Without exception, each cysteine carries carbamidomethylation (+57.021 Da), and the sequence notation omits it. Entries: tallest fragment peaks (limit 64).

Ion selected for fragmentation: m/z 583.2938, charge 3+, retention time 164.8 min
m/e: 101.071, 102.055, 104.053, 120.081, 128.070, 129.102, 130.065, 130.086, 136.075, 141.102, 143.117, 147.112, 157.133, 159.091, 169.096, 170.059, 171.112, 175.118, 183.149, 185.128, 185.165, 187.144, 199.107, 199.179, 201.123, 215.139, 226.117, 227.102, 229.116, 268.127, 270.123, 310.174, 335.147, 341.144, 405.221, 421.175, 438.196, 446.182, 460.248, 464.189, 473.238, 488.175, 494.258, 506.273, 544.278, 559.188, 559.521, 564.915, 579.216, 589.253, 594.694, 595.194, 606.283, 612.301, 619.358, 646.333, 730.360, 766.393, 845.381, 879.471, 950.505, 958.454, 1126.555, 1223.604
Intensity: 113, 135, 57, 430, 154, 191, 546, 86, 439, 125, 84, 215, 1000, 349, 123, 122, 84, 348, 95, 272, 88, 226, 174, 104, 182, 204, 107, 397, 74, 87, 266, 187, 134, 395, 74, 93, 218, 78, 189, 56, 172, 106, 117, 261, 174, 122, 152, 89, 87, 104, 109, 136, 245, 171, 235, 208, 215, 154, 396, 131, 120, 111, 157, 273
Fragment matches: y1 +K at 147.11 | y2 +Y at 310.17 | y3 +Y at 473.24 | y4 +A at 544.28 | y5 +W at 730.36 | y6 +D at 845.38 | y7 +I at 958.45 | y9 +PA at 1126.56 | y10 +P at 1223.60 | y10²⁺ at 612.30 | b2 +AL at 185.13 | y1-H2O at 129.10 | y1-NH3 at 130.09 | a2 at 157.13 | int(PEN) at 341.14 | int(PENP) at 438.20 | int(PPAID) at 494.26 | int(PENPPA) at 606.28 | Imm-E at 102.06 | Imm-Y at 136.08 | Imm-W at 159.09
Rank 1: ALPENPPAIDWAYYK, probability 0.99
Modified residues: none; Molecular formula: C84H118N18O23; Error: -1.2 ppm; Share of listed intensity explained: 45%; Protein: ATP synthase peripheral stalk subunit d, mitochondrial (ATP5PD, O75947)

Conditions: The biological source of the sample is Homo sapiens. Sample details: material: colorectal tissue, microdissected cells (FFPE); clinical group: normal mucosa. These are HCD spectra.